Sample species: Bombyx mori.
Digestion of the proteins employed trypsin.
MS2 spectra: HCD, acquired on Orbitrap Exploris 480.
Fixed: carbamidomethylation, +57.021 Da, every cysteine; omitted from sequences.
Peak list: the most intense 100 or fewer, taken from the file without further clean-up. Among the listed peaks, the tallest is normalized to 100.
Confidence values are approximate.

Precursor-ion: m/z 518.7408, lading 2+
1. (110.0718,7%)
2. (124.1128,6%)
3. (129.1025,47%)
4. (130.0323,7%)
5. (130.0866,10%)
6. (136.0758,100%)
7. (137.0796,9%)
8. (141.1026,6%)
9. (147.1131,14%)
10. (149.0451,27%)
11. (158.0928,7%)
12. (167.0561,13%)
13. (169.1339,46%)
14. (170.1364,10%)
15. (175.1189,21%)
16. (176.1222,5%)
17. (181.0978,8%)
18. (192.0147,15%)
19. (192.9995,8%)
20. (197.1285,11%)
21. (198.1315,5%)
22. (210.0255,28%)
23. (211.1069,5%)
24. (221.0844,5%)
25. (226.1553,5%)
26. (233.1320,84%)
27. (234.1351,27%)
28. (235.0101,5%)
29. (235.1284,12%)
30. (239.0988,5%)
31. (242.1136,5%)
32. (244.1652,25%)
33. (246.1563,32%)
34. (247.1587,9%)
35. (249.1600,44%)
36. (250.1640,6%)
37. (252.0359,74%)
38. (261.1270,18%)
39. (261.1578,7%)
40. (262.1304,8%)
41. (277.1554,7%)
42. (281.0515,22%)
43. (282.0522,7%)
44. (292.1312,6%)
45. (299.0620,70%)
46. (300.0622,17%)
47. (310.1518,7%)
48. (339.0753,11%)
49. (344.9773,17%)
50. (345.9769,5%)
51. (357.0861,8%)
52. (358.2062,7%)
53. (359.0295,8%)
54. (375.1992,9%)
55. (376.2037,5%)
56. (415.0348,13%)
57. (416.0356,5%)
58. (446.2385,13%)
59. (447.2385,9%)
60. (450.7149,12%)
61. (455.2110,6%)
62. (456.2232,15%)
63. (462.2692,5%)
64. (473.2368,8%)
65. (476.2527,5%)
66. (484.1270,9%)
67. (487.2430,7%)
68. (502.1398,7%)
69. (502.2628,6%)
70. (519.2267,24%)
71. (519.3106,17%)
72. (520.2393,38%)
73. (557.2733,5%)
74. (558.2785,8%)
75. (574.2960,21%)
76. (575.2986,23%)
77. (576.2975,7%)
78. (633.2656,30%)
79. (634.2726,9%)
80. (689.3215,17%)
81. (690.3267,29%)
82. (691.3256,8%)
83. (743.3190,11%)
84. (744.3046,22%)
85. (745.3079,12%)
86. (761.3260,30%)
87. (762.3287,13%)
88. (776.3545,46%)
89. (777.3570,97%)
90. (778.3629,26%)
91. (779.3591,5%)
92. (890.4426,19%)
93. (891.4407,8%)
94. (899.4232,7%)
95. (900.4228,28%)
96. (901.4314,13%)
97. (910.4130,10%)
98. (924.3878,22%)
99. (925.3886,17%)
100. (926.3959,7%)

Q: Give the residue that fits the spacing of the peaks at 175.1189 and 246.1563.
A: Taking the difference yields 71.0374, in agreement with alanine (A), residue mass 71.0371.

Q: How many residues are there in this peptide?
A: The peptide has 9 residues.

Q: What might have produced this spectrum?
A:
#1 M(ox)LSDQAEAR - 0.99

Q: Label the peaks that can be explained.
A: y1-NH3 (158.0928); y1 (175.1189); y1 isotope (176.1222); b2-CH4SO (197.1285); a2 (233.1320); a2 isotope (234.1351); y2 (246.1563); y2 isotope (247.1587); b2 (261.1270); y3 (375.1992); y4 (446.2385); y5-NH3 (557.2733); y5 (574.2960); y6 (689.3215); y7 (776.3545)

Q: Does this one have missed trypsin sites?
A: Missed cleavages: none.

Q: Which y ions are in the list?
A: y1, y2, y3, y4, y5, y6 and y7.

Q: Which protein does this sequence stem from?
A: Ribosomal protein L19 (RpL19, Q5UAR9), residues 154 to 162.